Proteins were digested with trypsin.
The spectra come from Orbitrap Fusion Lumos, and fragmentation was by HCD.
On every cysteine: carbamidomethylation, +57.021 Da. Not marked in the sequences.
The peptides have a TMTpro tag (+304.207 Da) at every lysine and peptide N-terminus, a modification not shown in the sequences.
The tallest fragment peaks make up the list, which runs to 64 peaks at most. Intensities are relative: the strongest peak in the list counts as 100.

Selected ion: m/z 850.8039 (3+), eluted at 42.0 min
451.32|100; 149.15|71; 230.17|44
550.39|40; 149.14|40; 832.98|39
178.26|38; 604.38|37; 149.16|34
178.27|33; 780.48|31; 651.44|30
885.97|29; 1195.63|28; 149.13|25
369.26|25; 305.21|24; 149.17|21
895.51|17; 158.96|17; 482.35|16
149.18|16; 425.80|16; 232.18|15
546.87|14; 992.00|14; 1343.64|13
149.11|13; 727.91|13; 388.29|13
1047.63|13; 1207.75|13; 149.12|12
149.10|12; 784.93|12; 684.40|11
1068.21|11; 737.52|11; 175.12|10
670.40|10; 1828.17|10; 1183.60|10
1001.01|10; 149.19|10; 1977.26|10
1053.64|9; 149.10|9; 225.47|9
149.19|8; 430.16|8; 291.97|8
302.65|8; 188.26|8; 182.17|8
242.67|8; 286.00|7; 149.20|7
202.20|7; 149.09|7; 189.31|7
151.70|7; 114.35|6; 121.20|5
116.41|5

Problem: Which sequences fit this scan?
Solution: KIIEDCSNSDETVK (confident)

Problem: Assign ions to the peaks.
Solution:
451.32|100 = y1; 149.15|71 = none; 230.17|44 = none
550.39|40 = y2; 149.14|40 = none; 832.98|39 = none
178.26|38 = none; 604.38|37 = b5^2; 149.16|34 = none
178.27|33 = none; 780.48|31 = y4; 651.44|30 = y3
885.97|29 = b10^2; 1195.63|28 = none; 149.13|25 = none
369.26|25 = b1^2; 305.21|24 = tag ion; 149.17|21 = none
895.51|17 = y5; 158.96|17 = none; 482.35|16 = b3^2
149.18|16 = none; 425.80|16 = b2^2; 232.18|15 = none
546.87|14 = b4^2; 992.00|14 = b12-H2O^2; 1343.64|13 = y9
149.11|13 = none; 727.91|13 = b7^2; 388.29|13 = none
1047.63|13 = none; 1207.75|13 = b5; 149.12|12 = none
149.10|12 = none; 784.93|12 = b8^2; 684.40|11 = b6^2
1068.21|11 = none; 737.52|11 = b1; 175.12|10 = none
670.40|10 = none; 1828.17|10 = none; 1183.60|10 = none
1001.01|10 = b12^2; 149.19|10 = none; 1977.26|10 = none
1053.64|9 = none; 149.10|9 = none; 225.47|9 = none
149.19|8 = none; 430.16|8 = none; 291.97|8 = none
302.65|8 = none; 188.26|8 = none; 182.17|8 = none
242.67|8 = none; 286.00|7 = none; 149.20|7 = none
202.20|7 = none; 149.09|7 = none; 189.31|7 = none
151.70|7 = none; 114.35|6 = none; 121.20|5 = none
116.41|5 = none

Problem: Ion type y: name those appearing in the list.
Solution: y1, y2, y3, y4, y5 and y9.

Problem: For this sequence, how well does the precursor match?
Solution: +2.7 ppm, based on a calculated m/z of 850.8016.

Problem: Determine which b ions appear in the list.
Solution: b1, b2, b3, b4, b5, b6, b7, b8, b10 and b12.